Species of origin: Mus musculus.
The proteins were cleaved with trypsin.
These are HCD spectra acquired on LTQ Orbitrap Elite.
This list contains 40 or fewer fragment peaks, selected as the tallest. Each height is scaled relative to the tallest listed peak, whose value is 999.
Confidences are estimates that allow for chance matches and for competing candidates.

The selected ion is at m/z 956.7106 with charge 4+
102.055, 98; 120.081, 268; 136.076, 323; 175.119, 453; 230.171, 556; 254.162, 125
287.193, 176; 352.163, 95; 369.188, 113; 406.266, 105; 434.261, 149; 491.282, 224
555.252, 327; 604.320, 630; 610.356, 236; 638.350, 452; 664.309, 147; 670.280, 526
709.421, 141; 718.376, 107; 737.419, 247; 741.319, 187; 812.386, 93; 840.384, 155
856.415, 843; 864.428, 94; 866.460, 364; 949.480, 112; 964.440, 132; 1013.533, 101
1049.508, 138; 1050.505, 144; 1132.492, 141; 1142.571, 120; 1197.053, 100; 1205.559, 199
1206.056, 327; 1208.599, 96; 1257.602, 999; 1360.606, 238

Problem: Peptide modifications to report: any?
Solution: Yes. Modification(s): a TMT 6/10/11-plex tag on the N-terminus, a TMT 6/10/11-plex tag on K23 and carbamidomethylation on C26.

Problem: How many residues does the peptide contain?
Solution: Residue count: 29.

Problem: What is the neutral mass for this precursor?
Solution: In daltons, 3822.813, from (m/z − 1.00728) × 4.

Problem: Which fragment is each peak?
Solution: 175.119 y1; 664.309 y5; 604.320 y8++; 718.376 y10++; 864.428 y12++; 949.480 y14++; 856.415 y20+++; 287.193 b1; 434.261 b2; 491.282 b3; 638.350 b4; 737.419 b5; 866.460 b6; 1013.533 b7; 1142.571 b8; 1257.602 b9; 406.266 a2; 610.356 a4; 709.421 a5; 254.162 int PR; 352.163 int FGF; 369.188 int DPR; 555.252 int PRDAD; 670.280 int PRDADD; 102.055 Imm-E; 120.081 Imm-F; 136.076 Imm-Y; 230.171 tag ion

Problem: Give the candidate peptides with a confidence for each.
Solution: [TMT6plex]-GFGFVEFEDPRDADDAVYELDGK[TMT6plex]ELC[Carbamidomethyl]SER, probability 0.99

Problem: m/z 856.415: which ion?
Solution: m/z 856.415 is y20+++: the last 20 residues (PRDADDAVYELDGKELCSER), charge 3+.

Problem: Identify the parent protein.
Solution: Serine/arginine-rich splicing factor 5 (Srsf5, O35326), residues 38 to 66.

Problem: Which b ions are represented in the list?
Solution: b1, b2, b3, b4, b5, b6, b7, b8 and b9.

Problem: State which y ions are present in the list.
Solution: y1, y5, y8, y10, y12, y14 and y20.